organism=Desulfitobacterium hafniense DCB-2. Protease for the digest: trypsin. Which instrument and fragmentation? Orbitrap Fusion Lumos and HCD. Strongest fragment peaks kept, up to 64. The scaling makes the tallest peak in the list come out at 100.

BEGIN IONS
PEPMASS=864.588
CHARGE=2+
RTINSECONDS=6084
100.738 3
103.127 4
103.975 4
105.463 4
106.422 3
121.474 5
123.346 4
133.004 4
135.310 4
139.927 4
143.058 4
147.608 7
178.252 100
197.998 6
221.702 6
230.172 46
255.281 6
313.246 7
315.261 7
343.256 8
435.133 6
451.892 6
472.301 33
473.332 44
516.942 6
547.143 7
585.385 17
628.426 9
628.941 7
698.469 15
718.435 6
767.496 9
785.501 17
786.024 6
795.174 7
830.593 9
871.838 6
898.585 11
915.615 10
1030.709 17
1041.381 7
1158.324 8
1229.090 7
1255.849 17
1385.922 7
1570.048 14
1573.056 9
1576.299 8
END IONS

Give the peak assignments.
y2	473.332
y3	830.593
y5	1030.709
y7 2+	628.941
y8	1385.922
b1	343.256
b2	472.301
b3	585.385
b4	698.469
b5	785.501
b6	898.585
b7	1255.849
b7 2+	628.426
b5-H2O	767.496
a1	315.261
tag ion	230.172

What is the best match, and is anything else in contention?
[TMT6plex]-LELLSLK[TMT6plex]PK[TMT6plex] [very high]

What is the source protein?
tetrahydrofolate synthase (Dhaf_4360, B8FVG3), residues 325 to 333.

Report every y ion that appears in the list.
y2, y3, y5, y7 and y8.

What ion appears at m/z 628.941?
The peak at m/z 628.941 is assigned to y7 2+, which represents the last 7 residues (LLSLKPK), charge 2+.